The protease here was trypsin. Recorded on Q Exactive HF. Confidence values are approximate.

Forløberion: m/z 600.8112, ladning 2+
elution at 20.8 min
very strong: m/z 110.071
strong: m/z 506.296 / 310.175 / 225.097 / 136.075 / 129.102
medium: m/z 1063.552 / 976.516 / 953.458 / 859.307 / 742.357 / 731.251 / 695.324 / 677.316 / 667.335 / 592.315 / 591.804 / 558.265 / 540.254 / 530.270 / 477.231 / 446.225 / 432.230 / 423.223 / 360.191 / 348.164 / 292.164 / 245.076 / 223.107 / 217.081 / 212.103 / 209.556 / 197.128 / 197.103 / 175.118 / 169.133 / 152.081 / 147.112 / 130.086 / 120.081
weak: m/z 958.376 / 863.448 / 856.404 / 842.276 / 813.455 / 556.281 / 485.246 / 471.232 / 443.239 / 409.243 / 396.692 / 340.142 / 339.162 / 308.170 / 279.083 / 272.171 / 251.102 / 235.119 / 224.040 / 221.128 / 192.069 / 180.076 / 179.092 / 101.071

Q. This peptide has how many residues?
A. A total of 10 residues.

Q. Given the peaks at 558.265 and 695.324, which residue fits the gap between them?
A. Spacing 137.059 -> histidine (H), residue mass 137.059.

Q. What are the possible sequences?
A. HSYGLHPVYK (99%)

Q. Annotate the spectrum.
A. 110.071 is immonium H, 129.102 is y1-H2O, 130.086 is y1-NH3, 136.075 is immonium Y, 147.112 is y1, 169.133 is int. PV-CO, 197.103 is a2, 197.128 is int. PV, 223.107 is int. SY-CO, 225.097 is b2, 235.119 is int. HP, 251.102 is int. SY, 292.164 is y2-H2O, 308.170 is int. GLH, 310.175 is y2, 339.162 is b6-H2O²⁺, 348.164 is b6²⁺, 360.191 is int. PVY, 396.692 is b7²⁺, 409.243 is y3, 446.225 is b8²⁺, 471.232 is int. YGLH, 506.296 is y4, 530.270 is a5, 540.254 is b5-H2O, 558.265 is b5, 591.804 is parent-H2O²⁺, 677.316 is b6-H2O, 695.324 is b6, 813.455 is y7, 976.516 is y8, 1063.552 is y9

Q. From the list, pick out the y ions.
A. y1, y2, y3, y4, y7, y8 and y9.

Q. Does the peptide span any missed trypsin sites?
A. Zero missed sites.

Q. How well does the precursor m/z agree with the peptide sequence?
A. The calculated m/z is 600.8116, so the error is -0.7 ppm.

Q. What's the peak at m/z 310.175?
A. At m/z 310.175 the ion is y2, which denotes the last 2 residues (YK), charge 1+.